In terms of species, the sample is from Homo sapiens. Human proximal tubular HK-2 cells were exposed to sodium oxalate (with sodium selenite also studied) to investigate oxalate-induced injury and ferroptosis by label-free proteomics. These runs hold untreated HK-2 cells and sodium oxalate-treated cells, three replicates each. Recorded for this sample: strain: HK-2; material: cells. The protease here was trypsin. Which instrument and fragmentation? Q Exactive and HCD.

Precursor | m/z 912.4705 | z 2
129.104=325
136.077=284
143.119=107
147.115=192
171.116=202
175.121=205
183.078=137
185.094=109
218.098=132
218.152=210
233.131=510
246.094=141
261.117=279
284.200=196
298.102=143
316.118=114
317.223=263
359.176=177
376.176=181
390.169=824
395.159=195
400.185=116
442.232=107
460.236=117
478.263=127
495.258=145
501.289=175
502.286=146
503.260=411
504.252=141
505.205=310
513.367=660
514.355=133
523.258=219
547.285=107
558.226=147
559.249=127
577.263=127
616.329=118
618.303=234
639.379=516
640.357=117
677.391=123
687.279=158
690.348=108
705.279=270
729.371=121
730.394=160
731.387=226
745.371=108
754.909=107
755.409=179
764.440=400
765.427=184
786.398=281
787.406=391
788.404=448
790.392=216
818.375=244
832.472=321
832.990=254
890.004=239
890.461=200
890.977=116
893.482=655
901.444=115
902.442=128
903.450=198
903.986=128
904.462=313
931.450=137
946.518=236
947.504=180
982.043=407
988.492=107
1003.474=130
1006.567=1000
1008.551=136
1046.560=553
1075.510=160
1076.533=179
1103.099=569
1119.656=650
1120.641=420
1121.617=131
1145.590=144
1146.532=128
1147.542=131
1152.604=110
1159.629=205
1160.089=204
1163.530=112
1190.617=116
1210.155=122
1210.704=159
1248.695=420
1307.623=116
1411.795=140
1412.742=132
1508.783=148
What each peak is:
129.10	y1-H2O
136.08	Y immonium
147.12	y1
183.08	b2-H2O
218.15	y2
298.10	b3-H2O
316.12	b3
317.22	y3
390.17	internal PYE
395.16	b4-H2O
558.23	b5-H2O
616.33	y11-NH3++
687.28	b6-H2O
705.28	b6
754.91	y13++
755.41	y13++ 13C
764.44	y7
818.38	b7
893.48	y8
903.45	precursor-H2O++
931.45	b8
1006.57	y9
1119.66	y10
1147.54	b10
1248.70	y11
Sequences that fit:
#1 EADPYEIIESFNVVAK, very high
Modified residues: none; Calculated mass: 1822.8989 Da; Error: +15.1 ppm; Intensity explained: 33%; Protein: Polyribonucleotide nucleotidyltransferase 1, mitochondrial (PNPT1, Q8TCS8); Organism: Homo sapiens; Precursor neutral mass: 1822.926 Da; Cleavage: one end was not made by the enzyme; Order not fixed by the main ion series: E1-D3, P4-Y5, F11-V13